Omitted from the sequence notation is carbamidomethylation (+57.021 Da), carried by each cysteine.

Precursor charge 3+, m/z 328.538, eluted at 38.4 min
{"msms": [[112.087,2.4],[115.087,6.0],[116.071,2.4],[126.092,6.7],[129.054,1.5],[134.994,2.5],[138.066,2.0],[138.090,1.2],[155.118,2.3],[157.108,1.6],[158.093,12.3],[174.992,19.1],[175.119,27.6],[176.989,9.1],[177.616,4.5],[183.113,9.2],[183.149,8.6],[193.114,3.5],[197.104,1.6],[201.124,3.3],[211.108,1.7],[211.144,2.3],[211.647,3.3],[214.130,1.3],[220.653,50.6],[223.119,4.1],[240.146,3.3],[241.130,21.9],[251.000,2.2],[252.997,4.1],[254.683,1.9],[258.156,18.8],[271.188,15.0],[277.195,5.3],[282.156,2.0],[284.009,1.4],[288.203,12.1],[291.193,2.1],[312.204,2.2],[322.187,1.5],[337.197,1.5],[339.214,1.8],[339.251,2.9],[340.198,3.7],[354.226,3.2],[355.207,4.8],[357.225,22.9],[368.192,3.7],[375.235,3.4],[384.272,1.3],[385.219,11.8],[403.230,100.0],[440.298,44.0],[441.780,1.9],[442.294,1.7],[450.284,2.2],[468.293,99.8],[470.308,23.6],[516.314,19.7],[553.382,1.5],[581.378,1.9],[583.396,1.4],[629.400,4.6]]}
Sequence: TRPLLN(deam)IR
Est. probability: 0.99
Alternative assignments: none close
Modifications: deamidation on N6 | Formula: C43H78N14O12 | Explained intensity: 63% | Bond coverage: 7 of 7 | Protein: Polycomb complex protein BMI-1 (BMI1, P35226) | Species: Homo sapiens | Measured neutral mass: 982.592 Da | Order taken from the database: none
Fragment matches: 175.119: y1, 288.203: y2, 403.230: y3, 516.314: y4, 629.400: y5, 441.780: y7^2, 258.156: b2, 355.207: b3, 468.293: b4, 581.378: b5, 291.193: b5^2, 157.108: y1-H2O, 158.093: y1-NH3, 385.219: y3-H2O, 240.146: b2-H2O, 241.130: b2-NH3, 337.197: b3-H2O, 450.284: b4-H2O, 440.298: a4, 553.382: a5, 183.149: internal PL-CO, 211.144: internal PL, 112.087: Imm-R-NH3

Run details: Source organism: Homo sapiens. Protein digestion was performed with trypsin. How were the ions fragmented? By HCD.